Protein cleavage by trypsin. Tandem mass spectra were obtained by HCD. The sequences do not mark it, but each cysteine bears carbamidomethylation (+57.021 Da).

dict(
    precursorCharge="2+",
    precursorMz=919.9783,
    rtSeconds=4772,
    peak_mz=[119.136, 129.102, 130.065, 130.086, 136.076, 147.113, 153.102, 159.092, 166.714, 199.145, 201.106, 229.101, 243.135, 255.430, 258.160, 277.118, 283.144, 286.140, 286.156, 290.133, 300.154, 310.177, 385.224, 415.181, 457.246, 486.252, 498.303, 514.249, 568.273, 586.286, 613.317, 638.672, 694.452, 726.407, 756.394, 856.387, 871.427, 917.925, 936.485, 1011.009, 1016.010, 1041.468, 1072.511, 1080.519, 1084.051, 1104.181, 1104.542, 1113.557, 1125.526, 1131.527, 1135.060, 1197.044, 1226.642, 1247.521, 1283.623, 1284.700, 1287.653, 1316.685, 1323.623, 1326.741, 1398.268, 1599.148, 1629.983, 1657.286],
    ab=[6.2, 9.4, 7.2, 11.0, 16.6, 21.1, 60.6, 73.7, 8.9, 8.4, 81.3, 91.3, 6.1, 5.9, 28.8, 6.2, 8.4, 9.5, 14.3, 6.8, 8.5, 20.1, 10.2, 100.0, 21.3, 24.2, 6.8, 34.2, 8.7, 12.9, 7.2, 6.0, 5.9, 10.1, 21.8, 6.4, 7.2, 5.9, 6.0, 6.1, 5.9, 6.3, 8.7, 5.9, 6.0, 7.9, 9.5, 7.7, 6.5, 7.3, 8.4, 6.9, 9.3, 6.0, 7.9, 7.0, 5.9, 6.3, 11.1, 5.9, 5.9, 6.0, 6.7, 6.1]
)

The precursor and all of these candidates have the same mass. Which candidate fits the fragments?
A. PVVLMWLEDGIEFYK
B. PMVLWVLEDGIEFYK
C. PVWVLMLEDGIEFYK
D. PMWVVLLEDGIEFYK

PMWVVLLEDGIEFYK, listed as D.

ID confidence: near certain, 99%
Fragment ions: [(129.102, "y1-H2O"), (130.086, "y1-NH3"), (136.076, "immonium Y"), (147.113, "y1"), (159.092, "immonium W"), (199.145, "int VV"), (201.106, "a2"), (229.101, "b2"), (243.135, "int LE"), (258.160, "int WV-CO"), (277.118, "int EF"), (286.140, "int DGI"), (286.156, "int WV"), (300.154, "int GIE"), (310.177, "y2"), (385.224, "int WVV"), (415.181, "b3"), (457.246, "y3"), (486.252, "a4"), (514.249, "b4"), (568.273, "y4-H2O"), (586.286, "y4"), (613.317, "b5"), (726.407, "b6"), (756.394, "y6"), (871.427, "y7"), (1113.557, "y9"), (1226.642, "y10")]